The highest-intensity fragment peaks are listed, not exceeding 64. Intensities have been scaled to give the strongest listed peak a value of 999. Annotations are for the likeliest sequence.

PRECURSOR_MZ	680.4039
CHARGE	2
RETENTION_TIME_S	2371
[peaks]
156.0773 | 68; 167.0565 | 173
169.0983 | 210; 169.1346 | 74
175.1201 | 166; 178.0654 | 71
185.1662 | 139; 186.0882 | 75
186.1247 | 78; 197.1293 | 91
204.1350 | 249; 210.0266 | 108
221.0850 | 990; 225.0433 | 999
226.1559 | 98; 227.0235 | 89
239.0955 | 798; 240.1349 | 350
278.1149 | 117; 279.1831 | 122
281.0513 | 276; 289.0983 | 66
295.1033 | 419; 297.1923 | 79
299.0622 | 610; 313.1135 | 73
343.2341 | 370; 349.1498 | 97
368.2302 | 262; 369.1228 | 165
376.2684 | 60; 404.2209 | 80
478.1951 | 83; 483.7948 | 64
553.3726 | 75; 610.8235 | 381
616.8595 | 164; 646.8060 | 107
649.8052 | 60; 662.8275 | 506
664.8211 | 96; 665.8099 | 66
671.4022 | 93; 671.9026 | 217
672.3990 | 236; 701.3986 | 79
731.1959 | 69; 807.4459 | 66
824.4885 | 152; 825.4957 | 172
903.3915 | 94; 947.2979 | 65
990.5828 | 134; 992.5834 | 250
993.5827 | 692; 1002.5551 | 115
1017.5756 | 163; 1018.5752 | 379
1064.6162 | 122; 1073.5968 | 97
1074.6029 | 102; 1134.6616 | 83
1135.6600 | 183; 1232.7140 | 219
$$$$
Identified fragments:
y3: 343.2341
y5: 553.3726
y8: 824.4885
y10: 992.5834
y12: 1134.6616
b2: 226.1559
b3: 297.1923
b4: 368.2302
b9: 807.4459
b9++: 404.2209
b11: 1017.5756
b3-H2O: 279.1831
p-H2O++: 671.4022
Possible sequences:
1. KPAAPAPSSPLPVK: 0.90
Mods: none; Chemical formula: C63H106N16O17; Calculated monoisotopic mass: 1358.7922 Da; Precursor error: +0.8 ppm; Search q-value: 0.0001; Observed mass: 1358.793 Da

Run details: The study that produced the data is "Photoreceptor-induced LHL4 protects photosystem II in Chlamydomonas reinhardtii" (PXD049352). This one is from Chlamydomonas reinhardtii. Enzyme used for proteolysis: trypsin. The data come from Orbitrap Exploris 480.